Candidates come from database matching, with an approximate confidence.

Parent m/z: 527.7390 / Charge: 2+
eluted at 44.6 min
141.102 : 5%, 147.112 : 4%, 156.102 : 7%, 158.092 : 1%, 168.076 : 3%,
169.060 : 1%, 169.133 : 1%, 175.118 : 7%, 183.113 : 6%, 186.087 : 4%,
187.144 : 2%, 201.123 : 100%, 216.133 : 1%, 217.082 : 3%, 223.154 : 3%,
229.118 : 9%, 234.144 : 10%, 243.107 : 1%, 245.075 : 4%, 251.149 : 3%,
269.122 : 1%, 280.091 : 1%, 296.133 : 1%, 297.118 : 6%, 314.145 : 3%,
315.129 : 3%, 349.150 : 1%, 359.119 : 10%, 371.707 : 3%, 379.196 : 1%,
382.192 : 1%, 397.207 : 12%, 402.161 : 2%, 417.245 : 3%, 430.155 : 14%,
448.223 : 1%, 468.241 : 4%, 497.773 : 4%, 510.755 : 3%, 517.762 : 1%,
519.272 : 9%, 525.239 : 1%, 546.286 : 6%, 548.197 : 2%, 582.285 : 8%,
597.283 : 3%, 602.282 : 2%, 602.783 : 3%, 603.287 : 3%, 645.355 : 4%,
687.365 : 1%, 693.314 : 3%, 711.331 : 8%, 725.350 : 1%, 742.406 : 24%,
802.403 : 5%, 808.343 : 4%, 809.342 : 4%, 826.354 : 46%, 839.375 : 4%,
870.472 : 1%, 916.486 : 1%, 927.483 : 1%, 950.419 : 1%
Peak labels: 147.112 = y1 +K, 234.144 = y2 +S, 397.207 = y3 +Y, 468.241 = y4 +A, 582.285 = y5 +N, 711.331 = y6 +E, 826.354 = y7 +D, 229.118 = b2 +DI, 216.133 = y2-H2O, 379.196 = y3-H2O, 693.314 = y6-H2O, 808.343 = y7-H2O, 201.123 = a2, 158.092 = int. NA-CO, 186.087 = int. NA, 217.082 = int. DE-CO, 245.075 = int. DE, 297.118 = int. ENA-H2O, 315.129 = int. ENA, 349.150 = int. NAY, 359.119 = int. DEN, 430.155 = int. DENA
Candidate sequences: {"DIDENAYSK": "very strong, 99%"}
Mods: none
Formula: C44H67N11O19
Calculated monoisotopic mass: 1053.4615 Da
Matched intensity: 64%
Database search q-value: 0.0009
Protein: 26S proteasome non-ATPase regulatory subunit 2 (Psmd2, Q4FZT9)

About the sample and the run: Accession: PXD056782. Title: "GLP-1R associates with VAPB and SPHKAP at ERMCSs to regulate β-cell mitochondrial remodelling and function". Species sampled: Rattus norvegicus. The sample: material: beta cell line (insulinoma cells); extract: anti-FLAG co-immunoprecipitate, on-bead tryptic digest. The proteins underwent trypsin digestion. Mass spectrometer Q Exactive, fragmentation HCD.